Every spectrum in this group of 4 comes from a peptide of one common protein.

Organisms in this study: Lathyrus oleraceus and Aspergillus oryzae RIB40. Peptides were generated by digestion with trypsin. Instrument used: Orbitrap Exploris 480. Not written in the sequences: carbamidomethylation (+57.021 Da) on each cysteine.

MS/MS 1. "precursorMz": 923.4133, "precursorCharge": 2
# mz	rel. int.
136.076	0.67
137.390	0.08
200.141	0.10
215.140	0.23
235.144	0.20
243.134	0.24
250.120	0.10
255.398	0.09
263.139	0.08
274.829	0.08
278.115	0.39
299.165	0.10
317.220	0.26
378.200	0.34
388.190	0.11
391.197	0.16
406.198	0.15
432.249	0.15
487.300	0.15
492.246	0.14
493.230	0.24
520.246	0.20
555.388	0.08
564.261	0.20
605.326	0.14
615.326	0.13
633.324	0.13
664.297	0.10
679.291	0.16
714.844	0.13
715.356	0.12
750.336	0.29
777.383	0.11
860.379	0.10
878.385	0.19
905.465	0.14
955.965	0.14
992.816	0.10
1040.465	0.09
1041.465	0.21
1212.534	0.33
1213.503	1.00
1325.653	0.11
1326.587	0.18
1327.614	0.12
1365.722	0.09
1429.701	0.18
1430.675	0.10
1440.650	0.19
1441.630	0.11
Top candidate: ELYNIGDYQADAN[+0.9840]SGSK
Confidence in the match: confident
Peak identities:
136.076 immonium Y
215.140 a2
243.134 b2
250.120 YN-CO internal
278.115 YN internal
378.200 y4
388.190 b3-H2O
391.197 LYN internal
406.198 b3
492.246 a4
493.230 y5
520.246 b4
564.261 y6
615.326 b5-H2O
633.324 b5
679.291 y7
750.336 y8
860.379 y9-H2O
878.385 y9
1041.465 y10
1213.503 y12
1326.587 y13
1440.650 y14

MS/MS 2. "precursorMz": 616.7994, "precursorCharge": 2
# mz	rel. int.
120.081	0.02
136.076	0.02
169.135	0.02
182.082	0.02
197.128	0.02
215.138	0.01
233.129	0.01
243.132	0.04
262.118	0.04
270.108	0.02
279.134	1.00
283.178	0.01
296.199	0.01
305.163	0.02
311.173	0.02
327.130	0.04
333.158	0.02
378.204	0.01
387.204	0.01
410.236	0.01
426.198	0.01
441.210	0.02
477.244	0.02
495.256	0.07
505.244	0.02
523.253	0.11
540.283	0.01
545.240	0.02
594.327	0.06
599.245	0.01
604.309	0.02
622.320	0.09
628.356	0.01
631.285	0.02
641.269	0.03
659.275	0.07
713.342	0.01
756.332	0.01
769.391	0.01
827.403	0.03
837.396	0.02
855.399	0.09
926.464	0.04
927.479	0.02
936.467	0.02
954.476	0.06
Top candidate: FGGAPDGGPVVPY
Confidence in the match: confident
Peak identities:
120.081 immonium F
136.076 immonium Y
169.135 PV-CO internal
182.082 y1
197.128 PV internal
262.118 b3
270.108 PDG internal
279.134 y2
296.199 PVV internal
305.163 a4
311.173 GGPV internal
327.130 PDGG internal
333.158 b4
378.204 y3
523.253 PDGGPV internal
545.240 b6
631.285 a8
641.269 b8-H2O
659.275 b8
756.332 b9
827.403 a10
837.396 b10-H2O
855.399 b10
936.467 b11-H2O
954.476 b11

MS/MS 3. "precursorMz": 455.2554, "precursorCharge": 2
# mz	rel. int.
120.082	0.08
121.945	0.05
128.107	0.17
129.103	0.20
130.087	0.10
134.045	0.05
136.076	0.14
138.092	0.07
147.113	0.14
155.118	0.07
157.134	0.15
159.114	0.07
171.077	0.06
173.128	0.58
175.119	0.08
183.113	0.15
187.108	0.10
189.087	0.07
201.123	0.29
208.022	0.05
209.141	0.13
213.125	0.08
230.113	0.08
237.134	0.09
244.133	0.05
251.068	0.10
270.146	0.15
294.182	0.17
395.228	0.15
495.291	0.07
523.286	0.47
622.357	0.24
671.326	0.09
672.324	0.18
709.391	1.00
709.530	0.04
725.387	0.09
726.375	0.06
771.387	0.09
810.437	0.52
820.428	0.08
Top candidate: VTSVGATFK
Confidence in the match: confident
Peak identities:
120.082 immonium F
129.103 y1-H2O
130.087 y1-NH3
147.113 y1
159.114 SV-CO internal
171.077 TS-H2O internal
173.128 a2
183.113 b2-H2O
187.108 SV internal
189.087 TS internal
201.123 b2
230.113 GAT internal
270.146 b3-H2O
294.182 y2
395.228 y3
523.286 y5
622.357 y6
709.391 y7
810.437 y8

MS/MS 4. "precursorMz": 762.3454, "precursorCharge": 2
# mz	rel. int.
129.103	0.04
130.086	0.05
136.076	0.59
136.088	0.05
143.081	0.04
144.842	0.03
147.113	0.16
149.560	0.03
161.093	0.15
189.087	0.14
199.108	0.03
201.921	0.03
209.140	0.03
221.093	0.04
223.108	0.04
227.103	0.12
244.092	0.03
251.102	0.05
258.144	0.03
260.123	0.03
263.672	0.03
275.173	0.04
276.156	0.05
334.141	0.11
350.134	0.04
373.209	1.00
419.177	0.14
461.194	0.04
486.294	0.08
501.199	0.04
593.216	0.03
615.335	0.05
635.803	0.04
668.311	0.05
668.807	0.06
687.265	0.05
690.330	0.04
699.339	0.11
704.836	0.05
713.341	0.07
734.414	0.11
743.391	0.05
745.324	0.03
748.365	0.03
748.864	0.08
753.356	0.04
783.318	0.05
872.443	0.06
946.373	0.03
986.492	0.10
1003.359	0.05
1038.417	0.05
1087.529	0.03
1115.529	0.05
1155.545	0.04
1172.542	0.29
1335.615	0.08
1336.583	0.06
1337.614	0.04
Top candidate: TSYGENEQEIPEK
Confidence in the match: confident
Peak identities:
129.103 y1-H2O
130.086 y1-NH3
136.076 immonium Y
147.113 y1
161.093 a2
189.087 b2
199.108 PE-CO internal
221.093 YG internal
223.108 SY-CO internal
227.103 PE internal
244.092 EN internal
251.102 SY internal
258.144 y2-H2O
276.156 y2
334.141 b3-H2O
350.134 YGE internal
373.209 y3
486.294 y4
501.199 ENEQ internal
615.335 y5
668.311 y11++
668.807 y11++ isotope
743.391 y6
753.356 parent-H2O++
872.443 y7
986.492 y8
1038.417 b9
1115.529 y9
1172.542 y10
1335.615 y11

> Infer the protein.
tripeptidyl-peptidase II (AO090011000235, Q2U0Z5, Aspergillus oryzae).

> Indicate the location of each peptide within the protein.
ELYNIGDYQADANSGSK (218-234), TSYGENEQEIPEK (352-364), VTSVGATFK (418-426), FGGAPDGGPVVPY (558-570).

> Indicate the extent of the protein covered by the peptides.
Coverage = 52/600 residues = 9%.